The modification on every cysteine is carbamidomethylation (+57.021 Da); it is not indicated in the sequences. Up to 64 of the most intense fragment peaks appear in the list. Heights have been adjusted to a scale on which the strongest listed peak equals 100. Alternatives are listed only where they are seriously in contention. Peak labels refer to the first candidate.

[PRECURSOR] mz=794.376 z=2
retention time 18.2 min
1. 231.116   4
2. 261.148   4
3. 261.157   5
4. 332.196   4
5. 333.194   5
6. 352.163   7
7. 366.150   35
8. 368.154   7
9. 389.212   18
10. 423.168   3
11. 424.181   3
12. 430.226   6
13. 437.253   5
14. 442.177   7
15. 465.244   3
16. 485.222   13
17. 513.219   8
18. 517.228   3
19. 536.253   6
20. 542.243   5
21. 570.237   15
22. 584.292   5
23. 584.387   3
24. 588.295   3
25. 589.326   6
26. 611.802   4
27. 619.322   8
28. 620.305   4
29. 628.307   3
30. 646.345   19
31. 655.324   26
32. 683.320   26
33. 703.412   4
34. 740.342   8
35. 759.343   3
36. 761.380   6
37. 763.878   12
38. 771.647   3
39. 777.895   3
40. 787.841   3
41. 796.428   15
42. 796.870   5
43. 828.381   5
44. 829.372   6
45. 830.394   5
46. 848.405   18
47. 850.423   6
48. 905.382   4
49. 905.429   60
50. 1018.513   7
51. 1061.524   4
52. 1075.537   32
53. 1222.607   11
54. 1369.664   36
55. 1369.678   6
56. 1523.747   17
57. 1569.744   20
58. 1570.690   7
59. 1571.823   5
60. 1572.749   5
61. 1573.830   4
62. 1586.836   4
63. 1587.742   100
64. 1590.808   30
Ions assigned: precursor = 1587.742; y10 = 905.429; b3 = 366.150; y12 = 1075.537; a6 = 655.324; b6 = 683.320; y7 = 646.345; y4 = 389.212; y9 = 848.405; b5 = 570.237; a4 = 485.222; y13 = 1222.607; b6-CH4SO = 619.322; b7 = 740.342; b4 = 513.219; int. FFG = 352.163; y11 = 1018.513; int. M[Oxidation]FF = 442.177; y6 = 589.326; y14 = 1369.678; y8 = 761.380; y9-H2O = 830.394; a5 = 542.243; y2 = 261.157; y3 = 332.196; y13²⁺ = 611.802
Top hit: AM[Oxidation]FFGLGSDGTVGANK
Estimated confidence: 99%
Modifications: oxidation on M2; Elemental formula: C69H106N18O23S; Calculated monoisotopic mass: 1586.7399 Da; Source protein: Pyruvate flavodoxin/ferredoxin oxidoreductase domain protein (Amuc_0799, B2UQ98); Taxon: Akkermansia muciniphila; Observed mass: 1586.737 Da

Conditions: Source species: Akkermansia muciniphila ATCC BAA-835. Conditions of this sample: strain: ATCC BAA-835; treatment: monoculture; medium: BHI base medium; material: cell pellet; time: 24 h. Cleavage enzyme: trypsin. Acquired on timsTOF Pro.